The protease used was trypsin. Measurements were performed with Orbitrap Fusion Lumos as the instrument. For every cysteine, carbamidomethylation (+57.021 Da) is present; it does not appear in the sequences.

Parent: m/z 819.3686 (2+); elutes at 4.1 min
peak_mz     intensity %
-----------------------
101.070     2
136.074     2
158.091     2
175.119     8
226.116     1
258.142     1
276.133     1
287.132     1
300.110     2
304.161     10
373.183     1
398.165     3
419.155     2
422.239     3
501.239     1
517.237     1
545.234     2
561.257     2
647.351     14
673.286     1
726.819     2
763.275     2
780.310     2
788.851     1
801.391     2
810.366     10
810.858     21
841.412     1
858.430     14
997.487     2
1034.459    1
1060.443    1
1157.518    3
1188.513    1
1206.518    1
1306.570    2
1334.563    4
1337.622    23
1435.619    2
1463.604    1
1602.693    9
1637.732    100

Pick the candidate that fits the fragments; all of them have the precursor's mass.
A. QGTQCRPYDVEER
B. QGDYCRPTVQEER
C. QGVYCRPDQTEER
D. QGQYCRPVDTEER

B.

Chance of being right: 0.99
Matched peaks:
y1: 175.12
y2: 304.16
y4: 561.26
y7: 858.43
y10: 1337.62
y11++: 726.82
b6: 780.31
b11: 1334.56
b12: 1463.60
y2-NH3: 287.13
y7-NH3: 841.41
y8-NH3: 997.49
y9-NH3: 1157.52
y11-NH3: 1435.62
b6-NH3: 763.28
b9-NH3: 1060.44
b10-NH3: 1188.51
a1: 101.07
a2: 158.09
precursor-H2O++: 810.37
precursor-NH3++: 810.86
precursor: 1637.73
immonium Y: 136.07